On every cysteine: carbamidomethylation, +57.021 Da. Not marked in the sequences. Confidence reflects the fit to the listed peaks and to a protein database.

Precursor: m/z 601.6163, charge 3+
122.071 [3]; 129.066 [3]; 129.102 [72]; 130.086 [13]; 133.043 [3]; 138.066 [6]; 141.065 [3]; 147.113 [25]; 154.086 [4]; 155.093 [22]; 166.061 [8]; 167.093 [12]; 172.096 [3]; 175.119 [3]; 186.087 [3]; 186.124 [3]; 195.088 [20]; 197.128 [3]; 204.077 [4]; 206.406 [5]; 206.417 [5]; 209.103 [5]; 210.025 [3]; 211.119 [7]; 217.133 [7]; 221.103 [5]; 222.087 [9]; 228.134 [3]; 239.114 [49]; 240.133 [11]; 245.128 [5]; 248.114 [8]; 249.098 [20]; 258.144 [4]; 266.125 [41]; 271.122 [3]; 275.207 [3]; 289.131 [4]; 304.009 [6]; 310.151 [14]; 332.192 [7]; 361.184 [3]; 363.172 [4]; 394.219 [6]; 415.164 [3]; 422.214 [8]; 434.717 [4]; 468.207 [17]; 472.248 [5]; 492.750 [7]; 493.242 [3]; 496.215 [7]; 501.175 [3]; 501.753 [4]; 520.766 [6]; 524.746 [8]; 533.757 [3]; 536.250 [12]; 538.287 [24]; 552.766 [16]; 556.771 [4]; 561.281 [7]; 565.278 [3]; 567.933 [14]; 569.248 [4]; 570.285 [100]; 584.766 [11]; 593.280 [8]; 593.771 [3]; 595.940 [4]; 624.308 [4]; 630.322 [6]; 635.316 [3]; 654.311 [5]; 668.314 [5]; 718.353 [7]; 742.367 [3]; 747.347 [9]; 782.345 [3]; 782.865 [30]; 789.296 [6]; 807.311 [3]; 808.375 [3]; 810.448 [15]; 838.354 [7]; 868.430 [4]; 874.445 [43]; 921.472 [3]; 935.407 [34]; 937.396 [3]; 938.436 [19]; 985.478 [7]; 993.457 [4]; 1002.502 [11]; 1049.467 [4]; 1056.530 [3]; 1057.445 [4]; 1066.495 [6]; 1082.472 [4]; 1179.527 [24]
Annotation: 147.113 -> y1, 275.207 -> y2, 838.354 -> y6, 935.407 -> y7, 468.207 -> y7++, 1082.472 -> y8, 1179.527 -> y9, 654.311 -> y10++, 747.347 -> y12++, 782.865 -> y13++, 567.933 -> y14+++, 239.114 -> b2, 310.151 -> b3, 496.215 -> b5, 624.308 -> b6, 361.184 -> b7++, 868.430 -> b8, 434.717 -> b8++, 129.102 -> y1-H2O, 130.086 -> y1-NH3, 221.103 -> b2-H2O, 211.119 -> a2, 595.940 -> prec-NH3+++, 266.125 -> internal-HAG, 501.175 -> internal-PCNE, 789.296 -> internal-PCNECK, 133.043 -> imm C(cam)
Possible peptides:
* THAGEKPFPCNECKK (very strong, 99%)
Calculated mass: 1801.8240 Da
Error: +1.7 ppm
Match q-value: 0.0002
Protein's organism: Homo sapiens
Observed mass: 1801.827 Da
Residues the ladder does not order: G4-E5, C10-C13

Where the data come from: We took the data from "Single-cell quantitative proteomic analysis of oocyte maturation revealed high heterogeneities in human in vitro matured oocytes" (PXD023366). The analysed material came from Homo sapiens. Sample details: material: oocyte (single cell); time: metaphase II; treatment: in vitro maturation. Enzyme used for proteolysis: trypsin. Recorded with HCD fragmentation (instrument: Q Exactive HF).